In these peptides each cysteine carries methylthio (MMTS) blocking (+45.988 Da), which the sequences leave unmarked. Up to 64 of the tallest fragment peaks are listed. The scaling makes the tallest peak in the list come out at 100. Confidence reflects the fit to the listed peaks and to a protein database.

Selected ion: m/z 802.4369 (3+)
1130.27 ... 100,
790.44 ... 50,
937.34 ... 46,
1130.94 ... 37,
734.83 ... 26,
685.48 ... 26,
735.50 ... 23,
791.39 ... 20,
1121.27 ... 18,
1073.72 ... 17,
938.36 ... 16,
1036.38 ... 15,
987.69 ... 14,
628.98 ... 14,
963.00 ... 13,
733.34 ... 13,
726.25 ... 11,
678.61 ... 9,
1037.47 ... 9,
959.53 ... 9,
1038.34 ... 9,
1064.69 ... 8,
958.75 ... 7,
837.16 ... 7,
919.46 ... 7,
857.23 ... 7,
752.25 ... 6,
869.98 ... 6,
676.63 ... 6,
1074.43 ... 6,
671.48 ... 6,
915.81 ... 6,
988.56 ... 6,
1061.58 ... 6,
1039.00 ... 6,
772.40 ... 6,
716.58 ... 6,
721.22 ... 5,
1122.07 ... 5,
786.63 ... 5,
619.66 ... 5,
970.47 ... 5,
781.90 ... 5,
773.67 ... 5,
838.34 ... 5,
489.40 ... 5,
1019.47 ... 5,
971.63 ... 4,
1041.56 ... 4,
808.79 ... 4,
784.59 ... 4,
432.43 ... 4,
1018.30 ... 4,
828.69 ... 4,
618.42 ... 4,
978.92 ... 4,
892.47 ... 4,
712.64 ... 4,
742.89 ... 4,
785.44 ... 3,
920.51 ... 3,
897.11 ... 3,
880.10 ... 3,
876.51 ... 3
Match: KSTLQDLAIATGGLVFGDEGTAIK - firm, 99%
Modifications: none; Chemical formula: C106H177N27O36; Protein match: Heat shock protein 60 (BEMITA_LOCUS8461, A0A7S5HG04); Location: 308-331; Organism: Bemisia tabaci; Stretches of unproven order: K1-I9, T11-G13, E19-G20, T21-A22
Peak assignments: 618.42 -> y6, 628.98 -> b13 2+, 685.48 -> b14 2+, 726.25 -> b15-H2O 2+ or b15-NH3 2+, 733.34 -> y7, 734.83 -> b15 2+, 790.44 -> y8, 791.39 -> y8 isotope, 937.34 -> y9, 938.36 -> y9 isotope, 970.47 -> b9, 987.69 -> b20 2+, 1036.38 -> y10, 1037.47 -> y10 isotope, 1041.56 -> b10, 1064.69 -> b22-H2O 2+, 1073.72 -> b22 2+, 1121.27 -> b23-H2O 2+, 1130.27 -> b23 2+

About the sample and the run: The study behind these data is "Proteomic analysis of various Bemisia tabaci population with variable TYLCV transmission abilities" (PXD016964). Species of origin: Bemisia tabaci. Conditions of this sample: material: whole adult insects; medium: cotton seedlings. Cleavage enzyme: trypsin. Data were collected on LTQ Orbitrap Velos. MS2 resolution: low (0.5 m/z tolerance).